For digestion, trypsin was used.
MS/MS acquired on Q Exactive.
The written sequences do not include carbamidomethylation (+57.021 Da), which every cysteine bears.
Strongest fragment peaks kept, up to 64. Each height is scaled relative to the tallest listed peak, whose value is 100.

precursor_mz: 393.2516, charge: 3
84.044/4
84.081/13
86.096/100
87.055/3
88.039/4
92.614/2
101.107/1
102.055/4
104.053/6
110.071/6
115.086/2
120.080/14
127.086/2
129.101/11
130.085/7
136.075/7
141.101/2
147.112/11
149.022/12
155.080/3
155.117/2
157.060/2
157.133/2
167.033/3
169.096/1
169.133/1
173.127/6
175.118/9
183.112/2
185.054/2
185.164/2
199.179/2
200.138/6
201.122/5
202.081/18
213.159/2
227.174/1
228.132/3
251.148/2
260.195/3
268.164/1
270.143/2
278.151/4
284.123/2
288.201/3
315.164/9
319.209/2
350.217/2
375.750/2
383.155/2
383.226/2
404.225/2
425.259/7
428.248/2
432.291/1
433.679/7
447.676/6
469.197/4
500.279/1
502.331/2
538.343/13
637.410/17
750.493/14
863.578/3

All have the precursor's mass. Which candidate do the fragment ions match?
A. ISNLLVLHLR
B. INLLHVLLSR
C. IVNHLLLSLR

ISNLLVLHLR, choice A. b and y ions matched to peaks: 13 for A, 2 for B and 3 for C.

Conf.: 99%
Fragment matches: 86.096 is Imm-L/I; 202.081 is int. SN; 637.410 is y(5); 750.493 is y(6); 538.343 is y(4); 315.164 is b(3); 175.118 is y(1); 425.259 is y(3); 173.127 is a(2); 200.138 is int. NL-CO; 110.071 is Imm-H; 201.122 is b(2); 87.055 is Imm-N; 228.132 is int. NL; 863.578 is y(7); 288.201 is y(2); 185.164 is int. LV-CO; 183.112 is b(2)-H2O; 199.179 is int. LL-CO; 428.248 is b(4); 251.148 is int. LH; 319.209 is y(5)++; 213.159 is int. LV; 375.750 is y(6)++; 350.217 is int. VLH; 227.174 is int. LL; 432.291 is y(7)++